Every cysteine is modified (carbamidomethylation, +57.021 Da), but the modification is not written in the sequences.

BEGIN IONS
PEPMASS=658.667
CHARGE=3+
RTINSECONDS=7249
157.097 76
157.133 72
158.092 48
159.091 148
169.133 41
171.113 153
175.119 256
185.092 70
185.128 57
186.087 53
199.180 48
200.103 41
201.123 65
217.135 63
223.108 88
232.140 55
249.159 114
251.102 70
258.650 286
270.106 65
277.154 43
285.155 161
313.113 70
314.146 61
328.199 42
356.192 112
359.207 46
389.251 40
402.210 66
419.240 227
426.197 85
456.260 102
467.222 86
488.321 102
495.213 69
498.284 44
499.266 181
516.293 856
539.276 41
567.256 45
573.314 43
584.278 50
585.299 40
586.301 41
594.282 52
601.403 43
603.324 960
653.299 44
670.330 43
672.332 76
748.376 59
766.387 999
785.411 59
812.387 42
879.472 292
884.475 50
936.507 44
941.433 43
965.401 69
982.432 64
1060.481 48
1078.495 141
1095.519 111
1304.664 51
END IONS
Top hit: DIEHVFAEPGDYLVTLR
Confidence: fairly high, 90%
Next best: n/a
Modified residues: none | Formula: C90H136N22O28 | Calculated mass: 1972.9894 Da | Intensity explained: 13% | Bonds covered: 10 of 16 | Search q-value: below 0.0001 | Organism: Ruegeria pomeroyi | Neutral mass: 1972.979 Da | Order not fixed by the main ion series: D1-H4, F6-A7, D11-Y12, T15-L16
Annotated peaks:
158.092 → y(1)-NH3
175.119 → y(1)
201.123 → a(2)
389.251 → y(3)
467.222 → a(4)
488.321 → y(4)
495.213 → b(4)
594.282 → b(5)
601.403 → y(5)
812.387 → b(7)
936.507 → y(8)
941.433 → b(8)
1095.519 → b(10)

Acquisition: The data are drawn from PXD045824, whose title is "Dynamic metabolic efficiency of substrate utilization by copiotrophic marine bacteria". The study covers Alteromonas macleodii and Ruegeria pomeroyi DSS-3. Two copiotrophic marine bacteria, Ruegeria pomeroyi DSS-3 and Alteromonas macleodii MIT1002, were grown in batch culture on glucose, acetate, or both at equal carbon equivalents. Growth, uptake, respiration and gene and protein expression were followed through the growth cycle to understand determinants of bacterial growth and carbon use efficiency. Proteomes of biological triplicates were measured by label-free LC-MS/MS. The sample: strain: DSS-3; material: cells; medium: glucose + acetate. Cleaved with trypsin. The mass spectrometer used for acquisition was Orbitrap Fusion.